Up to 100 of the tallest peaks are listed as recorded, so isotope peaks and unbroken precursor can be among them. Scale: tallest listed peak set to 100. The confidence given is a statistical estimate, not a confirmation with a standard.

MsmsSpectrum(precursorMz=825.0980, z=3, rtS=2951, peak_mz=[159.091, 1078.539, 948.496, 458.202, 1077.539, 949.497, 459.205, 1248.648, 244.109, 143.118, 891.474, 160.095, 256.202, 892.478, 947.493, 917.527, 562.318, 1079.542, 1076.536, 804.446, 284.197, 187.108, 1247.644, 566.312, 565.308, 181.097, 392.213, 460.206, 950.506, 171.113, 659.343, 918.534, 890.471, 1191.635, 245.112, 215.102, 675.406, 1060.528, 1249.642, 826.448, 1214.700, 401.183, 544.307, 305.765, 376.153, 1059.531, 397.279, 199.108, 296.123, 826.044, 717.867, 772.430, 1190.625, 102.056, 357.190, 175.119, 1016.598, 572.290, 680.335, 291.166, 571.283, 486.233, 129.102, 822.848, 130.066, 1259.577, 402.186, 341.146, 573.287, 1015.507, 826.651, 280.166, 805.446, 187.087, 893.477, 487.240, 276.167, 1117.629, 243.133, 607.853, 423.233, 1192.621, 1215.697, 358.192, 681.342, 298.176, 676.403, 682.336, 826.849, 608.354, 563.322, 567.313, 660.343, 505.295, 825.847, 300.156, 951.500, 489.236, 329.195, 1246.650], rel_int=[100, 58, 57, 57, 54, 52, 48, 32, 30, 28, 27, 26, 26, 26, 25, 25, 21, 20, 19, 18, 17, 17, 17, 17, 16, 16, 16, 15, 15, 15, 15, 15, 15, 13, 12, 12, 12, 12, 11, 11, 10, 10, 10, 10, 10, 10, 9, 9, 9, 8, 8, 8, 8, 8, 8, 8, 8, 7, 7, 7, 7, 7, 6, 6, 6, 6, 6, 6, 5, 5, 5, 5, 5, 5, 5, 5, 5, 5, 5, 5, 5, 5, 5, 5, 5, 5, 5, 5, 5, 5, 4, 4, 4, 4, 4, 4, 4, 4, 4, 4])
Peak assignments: 143.12 -> a1, 256.20 -> a2, 917.53 -> y9, 562.32 -> y6, 804.45 -> y8, 284.20 -> b2, 392.21 -> y4, 171.11 -> b1, 659.34 -> b5, 918.53 -> y9 isotope, 675.41 -> y7, 1214.70 -> y12, 376.15 -> internal LM(ox)D, 397.28 -> b3, 772.43 -> b6, 102.06 -> immonium E, 1016.60 -> y10, 291.17 -> y3, 129.10 -> y1-H2O, 1259.58 -> b10, 1015.51 -> b8, 280.17 -> internal PTV-H2O, 805.45 -> y8 isotope, 607.85 -> y12^2+, 1215.70 -> y12 isotope, 298.18 -> internal PTV, 676.40 -> y7 isotope, 608.35 -> y12^2+ isotope, 563.32 -> y6 isotope, 660.34 -> b5 isotope, 505.30 -> y5, 300.16 -> internal ELG, 489.24 -> internal LLM(ox)D
ID: (cam)-ILLM(ox)DLNEEDPTVLELGITGSK (probable)
PTMs: carbamidomethylation on the N-terminus and oxidation on M4
Formula: C107H181N25O39S
Monoisotopic mass: 2472.2669 Da
Mass error: +2.1 ppm
Backbone bonds with an ion: 15 of 21
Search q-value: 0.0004
Protein match: Serum paraoxonase/arylesterase 1 (PON1, P27169)
Order taken from the database: M4-D5, N7-E8, E9-D10, P11-T12, G20-K22

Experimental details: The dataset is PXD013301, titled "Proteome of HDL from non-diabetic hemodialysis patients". The sample is from Homo sapiens. Conditions of this sample: material: HDL from plasma; clinical group: hemodialysis, non-diabetic. Cleavage enzyme: trypsin. The instrument in this experiment was Q Exactive.